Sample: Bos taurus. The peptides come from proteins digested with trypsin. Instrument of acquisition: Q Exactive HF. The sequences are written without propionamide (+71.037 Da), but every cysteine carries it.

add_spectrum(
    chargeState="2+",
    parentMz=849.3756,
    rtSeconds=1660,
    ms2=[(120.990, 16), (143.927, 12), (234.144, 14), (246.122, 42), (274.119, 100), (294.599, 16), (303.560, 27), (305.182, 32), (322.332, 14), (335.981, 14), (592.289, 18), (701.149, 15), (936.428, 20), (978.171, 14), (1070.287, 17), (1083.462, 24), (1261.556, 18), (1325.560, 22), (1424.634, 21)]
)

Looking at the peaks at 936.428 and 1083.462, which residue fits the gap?
Between the peaks lies a gap of 147.034, matching methionine (M) with oxidation, for which the residue mass is 147.035.

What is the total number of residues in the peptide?
15 residues.

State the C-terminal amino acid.
That is lysine (K).

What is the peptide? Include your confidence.
- SWVNQM[+15.9949]ESQTGEASK: confident

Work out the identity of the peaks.
y2 (234.144); a2 (246.122); b2 (274.119); y3 (305.182); y6 (592.289); y9 (936.428); y10 (1083.462); y12 (1325.560); y13 (1424.634)

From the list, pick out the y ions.
y2, y3, y6, y9, y10, y12 and y13.

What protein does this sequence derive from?
Ras GTPase-activating-like protein IQGAP1 (IQGAP1, A0A3Q1MIB0), residues 1097 to 1111.